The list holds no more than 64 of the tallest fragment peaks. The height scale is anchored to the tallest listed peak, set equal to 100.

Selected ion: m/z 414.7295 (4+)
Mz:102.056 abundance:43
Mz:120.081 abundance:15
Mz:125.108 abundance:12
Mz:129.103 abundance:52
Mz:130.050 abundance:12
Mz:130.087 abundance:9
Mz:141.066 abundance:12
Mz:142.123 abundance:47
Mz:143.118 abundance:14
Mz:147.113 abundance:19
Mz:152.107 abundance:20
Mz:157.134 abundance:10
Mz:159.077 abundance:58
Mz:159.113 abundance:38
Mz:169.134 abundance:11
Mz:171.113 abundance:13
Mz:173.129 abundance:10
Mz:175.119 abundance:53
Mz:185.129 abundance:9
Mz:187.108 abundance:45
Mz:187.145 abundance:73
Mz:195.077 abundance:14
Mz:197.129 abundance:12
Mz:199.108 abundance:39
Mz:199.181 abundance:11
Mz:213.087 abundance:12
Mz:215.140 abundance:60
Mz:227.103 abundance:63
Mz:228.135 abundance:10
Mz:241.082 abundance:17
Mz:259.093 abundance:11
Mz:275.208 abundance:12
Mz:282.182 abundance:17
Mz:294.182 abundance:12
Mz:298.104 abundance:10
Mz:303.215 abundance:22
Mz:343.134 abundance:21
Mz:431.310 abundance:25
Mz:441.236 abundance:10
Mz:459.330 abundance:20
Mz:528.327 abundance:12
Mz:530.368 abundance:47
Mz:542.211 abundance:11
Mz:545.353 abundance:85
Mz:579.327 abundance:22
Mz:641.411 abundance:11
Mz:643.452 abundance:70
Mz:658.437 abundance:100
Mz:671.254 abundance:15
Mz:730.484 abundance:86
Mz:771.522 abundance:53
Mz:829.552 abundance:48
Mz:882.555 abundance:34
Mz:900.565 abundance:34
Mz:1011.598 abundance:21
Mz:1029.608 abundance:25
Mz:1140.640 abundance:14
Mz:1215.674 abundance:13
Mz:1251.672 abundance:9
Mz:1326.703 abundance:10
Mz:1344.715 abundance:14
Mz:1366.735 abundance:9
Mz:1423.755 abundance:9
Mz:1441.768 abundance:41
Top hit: LTPEE(cam)EEILNKKR
Match probability: 60%
Other candidates: LTPE(cam)EEEILNKKR (prob. 20%); (cam)-LTPEEEEILNKKR (prob. 5%)
Taxon: Mus musculus
Peak labels for the first candidate: 175.12 y1 | 303.22 y2 | 431.31 y3 | 545.35 y4 | 658.44 y5 | 771.52 y6 | 900.57 y7 | 1029.61 y8 | 1215.67 y9 | 1344.72 y10 | 1441.77 y11 | 215.14 b2 | 441.24 b4 | 528.33 y4-NH3 | 641.41 y5-NH3 | 882.56 y7-H2O | 1011.60 y8-H2O | 1326.70 y10-H2O | 1423.76 y11-H2O | 197.13 b2-H2O | 294.18 b3-H2O | 187.15 a2 | 171.11 internal TP-CO | 199.11 internal TP | 227.10 internal PE | 228.14 internal LN | 241.08 internal EE-H2O | 259.09 internal EE | 542.21 internal PEE(cam)E | 671.25 internal PEE(cam)EE | 102.06 imm E

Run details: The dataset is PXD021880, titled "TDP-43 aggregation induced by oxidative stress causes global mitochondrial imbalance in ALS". Sample species: Mus musculus. Protease for the digest: trypsin. Note that the instrument was Q Exactive HF. Fragment peaks have been charge-reduced to 1+ wherever their charge could be determined.